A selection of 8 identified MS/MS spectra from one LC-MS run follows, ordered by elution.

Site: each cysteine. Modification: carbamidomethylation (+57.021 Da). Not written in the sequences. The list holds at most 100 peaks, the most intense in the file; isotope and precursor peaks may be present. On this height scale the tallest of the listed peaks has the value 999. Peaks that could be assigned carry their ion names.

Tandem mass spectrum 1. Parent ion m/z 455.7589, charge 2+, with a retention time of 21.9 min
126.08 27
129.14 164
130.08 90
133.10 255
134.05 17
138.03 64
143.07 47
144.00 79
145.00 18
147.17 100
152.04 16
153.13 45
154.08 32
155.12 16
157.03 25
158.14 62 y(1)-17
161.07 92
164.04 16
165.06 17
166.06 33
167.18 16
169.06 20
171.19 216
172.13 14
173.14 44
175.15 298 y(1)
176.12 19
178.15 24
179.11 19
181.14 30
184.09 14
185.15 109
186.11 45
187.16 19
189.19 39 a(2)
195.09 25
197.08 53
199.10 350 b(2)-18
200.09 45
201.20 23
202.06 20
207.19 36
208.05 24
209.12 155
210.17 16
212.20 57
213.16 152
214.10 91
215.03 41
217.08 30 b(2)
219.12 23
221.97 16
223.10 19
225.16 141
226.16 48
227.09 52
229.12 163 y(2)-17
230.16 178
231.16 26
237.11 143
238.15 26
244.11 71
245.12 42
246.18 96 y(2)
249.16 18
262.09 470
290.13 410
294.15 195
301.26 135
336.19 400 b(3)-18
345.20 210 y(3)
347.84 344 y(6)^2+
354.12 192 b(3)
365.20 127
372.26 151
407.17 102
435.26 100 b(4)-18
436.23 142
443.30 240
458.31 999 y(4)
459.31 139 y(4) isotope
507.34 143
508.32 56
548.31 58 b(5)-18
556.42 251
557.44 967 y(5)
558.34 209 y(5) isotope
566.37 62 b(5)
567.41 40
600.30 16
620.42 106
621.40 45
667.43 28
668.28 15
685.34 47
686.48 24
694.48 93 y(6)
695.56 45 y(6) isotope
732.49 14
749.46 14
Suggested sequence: ESHVLVAR - confident
Backbone bonds with an ion: 6 of 7
Order taken from the database: E1-S2

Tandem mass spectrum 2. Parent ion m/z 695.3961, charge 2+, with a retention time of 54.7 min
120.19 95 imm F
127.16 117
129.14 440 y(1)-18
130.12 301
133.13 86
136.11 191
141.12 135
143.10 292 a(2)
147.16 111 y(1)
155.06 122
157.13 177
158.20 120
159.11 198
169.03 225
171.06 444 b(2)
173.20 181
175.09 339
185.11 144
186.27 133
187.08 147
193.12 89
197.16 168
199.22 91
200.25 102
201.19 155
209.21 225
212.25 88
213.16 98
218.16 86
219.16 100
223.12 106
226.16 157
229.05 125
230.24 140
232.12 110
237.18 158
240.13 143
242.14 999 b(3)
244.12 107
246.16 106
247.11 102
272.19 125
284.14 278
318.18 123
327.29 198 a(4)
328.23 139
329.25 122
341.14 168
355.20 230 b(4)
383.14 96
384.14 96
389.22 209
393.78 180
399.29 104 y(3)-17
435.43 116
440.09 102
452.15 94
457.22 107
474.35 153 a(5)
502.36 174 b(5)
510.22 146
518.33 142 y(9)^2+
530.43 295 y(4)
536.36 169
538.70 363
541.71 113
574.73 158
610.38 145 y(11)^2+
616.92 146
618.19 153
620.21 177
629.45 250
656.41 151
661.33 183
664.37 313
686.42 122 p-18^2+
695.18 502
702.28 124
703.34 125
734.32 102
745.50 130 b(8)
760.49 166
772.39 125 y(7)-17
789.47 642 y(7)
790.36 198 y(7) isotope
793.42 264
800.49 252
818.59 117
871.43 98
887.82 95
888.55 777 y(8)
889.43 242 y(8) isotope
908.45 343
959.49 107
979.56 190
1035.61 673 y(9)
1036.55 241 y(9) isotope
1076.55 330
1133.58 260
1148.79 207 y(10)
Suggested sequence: GLALFVSGDNLRK - confident
Backbone bonds with an ion: 8 of 12
Protein match: Aspartate-semialdehyde dehydrogenase (asd, A0R5N7)
Protein's organism: Mycolicibacterium smegmatis
Order taken from the database: G1-L2, S7-G8, N10-R12

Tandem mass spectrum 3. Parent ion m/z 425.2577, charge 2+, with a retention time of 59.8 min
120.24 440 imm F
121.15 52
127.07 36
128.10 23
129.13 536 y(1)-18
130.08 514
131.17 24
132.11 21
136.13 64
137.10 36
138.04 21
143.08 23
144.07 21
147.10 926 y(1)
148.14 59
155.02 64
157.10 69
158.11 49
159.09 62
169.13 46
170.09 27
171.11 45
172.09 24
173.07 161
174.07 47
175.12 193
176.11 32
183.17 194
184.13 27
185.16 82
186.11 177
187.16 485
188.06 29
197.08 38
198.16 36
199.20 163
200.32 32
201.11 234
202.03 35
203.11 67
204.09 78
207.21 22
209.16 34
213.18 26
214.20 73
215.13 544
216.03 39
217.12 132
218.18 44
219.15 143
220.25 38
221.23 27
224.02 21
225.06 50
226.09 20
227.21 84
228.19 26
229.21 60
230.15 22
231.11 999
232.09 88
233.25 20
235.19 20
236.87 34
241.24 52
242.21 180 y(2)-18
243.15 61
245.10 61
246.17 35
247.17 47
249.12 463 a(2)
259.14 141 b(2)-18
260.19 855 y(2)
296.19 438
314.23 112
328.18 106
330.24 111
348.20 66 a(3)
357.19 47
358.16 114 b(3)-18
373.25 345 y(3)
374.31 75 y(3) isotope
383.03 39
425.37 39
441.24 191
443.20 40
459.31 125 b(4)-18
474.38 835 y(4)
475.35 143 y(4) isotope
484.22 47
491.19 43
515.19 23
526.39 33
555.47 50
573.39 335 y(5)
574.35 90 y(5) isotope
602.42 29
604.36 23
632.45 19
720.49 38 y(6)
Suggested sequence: EFVTLLK - confident
Backbone bonds with an ion: 6 of 6
Order taken from the database: none

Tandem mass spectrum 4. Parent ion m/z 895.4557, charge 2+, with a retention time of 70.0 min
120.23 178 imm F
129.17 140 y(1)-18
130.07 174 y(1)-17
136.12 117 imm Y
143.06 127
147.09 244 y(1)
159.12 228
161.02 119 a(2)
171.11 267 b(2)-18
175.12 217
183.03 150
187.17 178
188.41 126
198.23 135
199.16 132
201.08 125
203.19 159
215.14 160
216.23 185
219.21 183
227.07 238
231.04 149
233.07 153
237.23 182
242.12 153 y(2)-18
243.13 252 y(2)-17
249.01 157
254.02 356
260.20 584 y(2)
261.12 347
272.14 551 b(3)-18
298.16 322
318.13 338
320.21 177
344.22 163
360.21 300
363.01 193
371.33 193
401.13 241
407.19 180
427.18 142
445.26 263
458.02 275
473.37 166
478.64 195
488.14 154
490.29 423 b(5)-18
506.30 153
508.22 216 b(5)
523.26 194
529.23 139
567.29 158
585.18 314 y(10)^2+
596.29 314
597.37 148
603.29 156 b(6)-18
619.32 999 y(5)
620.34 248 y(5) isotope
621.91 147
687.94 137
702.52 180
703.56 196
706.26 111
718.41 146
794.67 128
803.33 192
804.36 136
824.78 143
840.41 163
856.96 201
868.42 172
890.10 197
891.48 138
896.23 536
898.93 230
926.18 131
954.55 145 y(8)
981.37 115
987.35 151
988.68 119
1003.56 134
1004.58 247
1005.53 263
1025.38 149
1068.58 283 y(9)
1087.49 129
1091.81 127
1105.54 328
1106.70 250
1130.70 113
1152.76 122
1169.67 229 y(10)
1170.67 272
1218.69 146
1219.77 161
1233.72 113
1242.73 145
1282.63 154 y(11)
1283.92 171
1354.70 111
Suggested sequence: TSTFALTNSTM(ox)PYVLK - probable
Backbone bonds with an ion: 7 of 15
Protein match: Alanine dehydrogenase (ald, A0QVQ8)
Protein's organism: Mycolicibacterium smegmatis
Order taken from the database: T1-A5, S9-M11, P12-V14

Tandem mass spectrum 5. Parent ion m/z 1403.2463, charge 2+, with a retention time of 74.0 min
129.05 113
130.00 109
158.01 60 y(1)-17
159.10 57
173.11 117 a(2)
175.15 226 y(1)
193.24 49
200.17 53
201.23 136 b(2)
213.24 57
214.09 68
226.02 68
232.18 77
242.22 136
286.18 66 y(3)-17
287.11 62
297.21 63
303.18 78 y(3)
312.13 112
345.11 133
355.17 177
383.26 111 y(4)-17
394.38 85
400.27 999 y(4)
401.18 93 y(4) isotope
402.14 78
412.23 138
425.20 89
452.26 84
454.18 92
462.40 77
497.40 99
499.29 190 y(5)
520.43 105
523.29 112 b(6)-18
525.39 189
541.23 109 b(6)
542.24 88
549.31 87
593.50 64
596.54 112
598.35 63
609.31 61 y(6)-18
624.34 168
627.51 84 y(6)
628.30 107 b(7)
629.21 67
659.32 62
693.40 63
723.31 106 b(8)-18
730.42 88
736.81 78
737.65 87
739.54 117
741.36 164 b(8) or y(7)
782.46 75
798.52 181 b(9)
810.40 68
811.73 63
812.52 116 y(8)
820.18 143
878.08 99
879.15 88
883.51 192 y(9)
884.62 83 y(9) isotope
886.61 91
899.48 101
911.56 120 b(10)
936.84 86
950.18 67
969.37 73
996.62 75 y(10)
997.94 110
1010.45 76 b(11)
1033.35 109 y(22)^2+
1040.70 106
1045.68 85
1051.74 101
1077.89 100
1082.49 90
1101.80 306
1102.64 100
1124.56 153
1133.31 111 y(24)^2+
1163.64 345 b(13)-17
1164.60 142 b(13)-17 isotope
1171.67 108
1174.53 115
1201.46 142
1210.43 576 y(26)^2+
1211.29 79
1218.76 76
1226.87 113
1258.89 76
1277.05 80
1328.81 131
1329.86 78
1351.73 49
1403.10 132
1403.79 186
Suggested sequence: TVADPGSLGIVLGGSGNGEQIAANKVPGAR - confident
Backbone bonds with an ion: 16 of 29
Protein match: Ribose-5-phosphate isomerase B (MSMEI_4566, I7FQK1)
Protein's organism: Mycolicibacterium smegmatis
Order taken from the database: T1-V2, A3-D4, P5-G6, L12-Q20, A23-N24, G28-A29

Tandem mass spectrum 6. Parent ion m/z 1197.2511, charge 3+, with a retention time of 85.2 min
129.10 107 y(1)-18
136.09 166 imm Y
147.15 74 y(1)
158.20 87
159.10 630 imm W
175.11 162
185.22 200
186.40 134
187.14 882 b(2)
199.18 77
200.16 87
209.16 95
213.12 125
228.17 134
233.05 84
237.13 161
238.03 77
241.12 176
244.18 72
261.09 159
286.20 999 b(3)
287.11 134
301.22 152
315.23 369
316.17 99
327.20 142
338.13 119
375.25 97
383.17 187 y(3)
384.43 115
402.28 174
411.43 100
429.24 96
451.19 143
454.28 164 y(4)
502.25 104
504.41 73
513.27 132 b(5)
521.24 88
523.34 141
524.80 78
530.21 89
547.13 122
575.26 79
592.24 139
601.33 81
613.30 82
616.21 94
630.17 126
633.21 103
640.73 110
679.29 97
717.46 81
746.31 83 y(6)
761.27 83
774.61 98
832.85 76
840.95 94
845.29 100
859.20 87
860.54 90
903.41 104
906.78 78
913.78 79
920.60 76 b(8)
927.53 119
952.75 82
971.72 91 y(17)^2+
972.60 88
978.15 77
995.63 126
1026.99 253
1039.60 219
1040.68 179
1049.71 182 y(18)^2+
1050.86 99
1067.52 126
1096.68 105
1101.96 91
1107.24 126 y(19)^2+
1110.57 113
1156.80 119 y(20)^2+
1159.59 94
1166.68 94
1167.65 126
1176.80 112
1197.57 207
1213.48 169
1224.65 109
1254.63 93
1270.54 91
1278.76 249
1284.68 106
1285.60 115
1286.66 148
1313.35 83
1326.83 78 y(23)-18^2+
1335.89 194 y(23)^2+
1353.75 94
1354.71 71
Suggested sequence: SVVINPYFDWGVDRPPSHDYADTVIYEAHVK - probable
Backbone bonds with an ion: 12 of 30
Protein match: Glycogen debranching enzyme GlgX (glgX, I7GFV2)
Protein's organism: Mycolicibacterium smegmatis
Order taken from the database: S1-V2, I4-N5, P6-F8, D9-G11, P15-I25, Y26-E27, H29-V30

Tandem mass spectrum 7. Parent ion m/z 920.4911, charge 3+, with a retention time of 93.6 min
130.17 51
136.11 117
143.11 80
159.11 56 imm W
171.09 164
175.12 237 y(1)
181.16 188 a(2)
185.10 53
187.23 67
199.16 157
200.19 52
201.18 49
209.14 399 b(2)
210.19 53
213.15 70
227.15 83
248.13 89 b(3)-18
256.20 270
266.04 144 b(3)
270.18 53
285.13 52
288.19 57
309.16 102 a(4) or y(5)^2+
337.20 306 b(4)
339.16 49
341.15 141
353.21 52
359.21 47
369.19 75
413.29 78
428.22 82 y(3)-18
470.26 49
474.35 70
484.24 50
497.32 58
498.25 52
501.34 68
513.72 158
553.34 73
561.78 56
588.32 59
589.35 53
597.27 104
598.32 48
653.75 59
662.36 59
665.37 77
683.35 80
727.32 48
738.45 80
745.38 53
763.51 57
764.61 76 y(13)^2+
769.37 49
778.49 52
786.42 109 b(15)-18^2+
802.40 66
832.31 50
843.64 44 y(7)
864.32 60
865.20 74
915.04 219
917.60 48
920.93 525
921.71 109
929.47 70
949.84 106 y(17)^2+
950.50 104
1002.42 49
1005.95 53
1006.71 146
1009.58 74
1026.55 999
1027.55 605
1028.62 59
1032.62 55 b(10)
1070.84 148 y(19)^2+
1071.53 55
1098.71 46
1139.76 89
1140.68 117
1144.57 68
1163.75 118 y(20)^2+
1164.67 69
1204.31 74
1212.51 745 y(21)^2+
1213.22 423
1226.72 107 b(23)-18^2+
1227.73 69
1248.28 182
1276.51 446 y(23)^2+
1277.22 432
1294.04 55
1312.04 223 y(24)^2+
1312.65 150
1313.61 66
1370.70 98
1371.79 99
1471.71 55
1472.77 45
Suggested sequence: HAGAPWELGLAETQQTLLLNGLRDR - confident
Backbone bonds with an ion: 11 of 24
Order taken from the database: E7-L8, G9-L10, A11-E12, T13-L18, L19-D24

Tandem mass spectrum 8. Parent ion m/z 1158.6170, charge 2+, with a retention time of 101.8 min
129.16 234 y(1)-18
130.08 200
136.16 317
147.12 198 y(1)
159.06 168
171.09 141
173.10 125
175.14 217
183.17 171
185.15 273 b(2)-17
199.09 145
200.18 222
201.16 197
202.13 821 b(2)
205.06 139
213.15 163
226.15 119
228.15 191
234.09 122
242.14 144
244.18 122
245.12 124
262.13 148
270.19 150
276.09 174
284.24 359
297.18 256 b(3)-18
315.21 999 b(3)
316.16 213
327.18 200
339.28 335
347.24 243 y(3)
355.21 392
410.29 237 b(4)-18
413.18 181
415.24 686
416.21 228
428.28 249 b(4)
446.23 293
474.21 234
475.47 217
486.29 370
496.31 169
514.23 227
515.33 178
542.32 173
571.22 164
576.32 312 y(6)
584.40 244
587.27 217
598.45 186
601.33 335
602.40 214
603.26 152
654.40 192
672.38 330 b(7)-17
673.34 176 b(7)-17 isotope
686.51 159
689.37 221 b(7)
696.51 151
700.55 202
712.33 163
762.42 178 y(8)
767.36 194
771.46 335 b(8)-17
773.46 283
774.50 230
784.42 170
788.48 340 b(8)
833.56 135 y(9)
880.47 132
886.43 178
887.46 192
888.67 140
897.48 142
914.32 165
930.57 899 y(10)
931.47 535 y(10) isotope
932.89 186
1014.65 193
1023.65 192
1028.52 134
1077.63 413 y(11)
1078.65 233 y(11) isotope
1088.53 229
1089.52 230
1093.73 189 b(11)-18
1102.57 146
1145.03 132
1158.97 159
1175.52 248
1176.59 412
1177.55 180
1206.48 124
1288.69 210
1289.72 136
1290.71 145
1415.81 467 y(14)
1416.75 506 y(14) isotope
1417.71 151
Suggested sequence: SNLIGM(ox)GVIPLQFPAGESAASLK - confident
Backbone bonds with an ion: 13 of 22
Protein match: Aconitate hydratase A (acnA, A0QX20)
Protein's organism: Mycolicibacterium smegmatis
Order taken from the database: S1-N2, G5-G7, P10-Q12, G16-E17, S18-A20, S21-L22

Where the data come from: This one is from Mycolicibacterium smegmatis. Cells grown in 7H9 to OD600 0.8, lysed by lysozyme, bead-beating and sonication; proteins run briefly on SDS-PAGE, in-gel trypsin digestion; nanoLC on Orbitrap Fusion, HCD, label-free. The sample: material: whole cells; medium: Middlebrook 7H9; time: mid-exponential phase (OD600 0.8); genotype: wild type. Digestion: trypsin. The measurements were made on Orbitrap Fusion. Low-resolution MS/MS; allow 0.5 m/z on fragment masses.